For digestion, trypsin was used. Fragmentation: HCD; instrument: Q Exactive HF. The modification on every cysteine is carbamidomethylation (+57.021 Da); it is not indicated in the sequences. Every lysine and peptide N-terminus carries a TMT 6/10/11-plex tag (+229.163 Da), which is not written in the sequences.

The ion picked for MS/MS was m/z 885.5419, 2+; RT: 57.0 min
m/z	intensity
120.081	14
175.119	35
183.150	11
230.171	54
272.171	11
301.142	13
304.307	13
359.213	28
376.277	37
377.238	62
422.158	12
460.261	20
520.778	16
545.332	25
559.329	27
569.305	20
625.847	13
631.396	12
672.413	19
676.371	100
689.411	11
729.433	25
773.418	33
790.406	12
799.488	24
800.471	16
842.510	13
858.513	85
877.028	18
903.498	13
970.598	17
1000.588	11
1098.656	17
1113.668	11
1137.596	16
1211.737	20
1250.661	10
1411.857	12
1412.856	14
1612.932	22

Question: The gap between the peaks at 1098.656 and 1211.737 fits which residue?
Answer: Gap of 113.081 observed, consistent with residue mass 113.084 for leucine or isoleucine (L/I).

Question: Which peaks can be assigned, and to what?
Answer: y1 at 175.119, tag ion at 230.171, b1 at 359.213, y6-NH3^2 at 377.238, b2 at 460.261, b3 at 559.329, b4 at 672.413, b5 at 800.471, p-NH3^2 at 877.028, y8 at 970.598, b7 at 1000.588, y9 at 1098.656, b8 at 1113.668, y10 at 1211.737, y12 at 1411.857, y12 isotope at 1412.856

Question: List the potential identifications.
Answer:
1) ETVLQTVLQLIQR 99%

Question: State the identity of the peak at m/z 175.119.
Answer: Peak m/z 175.119 -> y1: the last residue (R), charge 1+.

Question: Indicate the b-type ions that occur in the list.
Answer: b1, b2, b3, b4, b5, b7 and b8.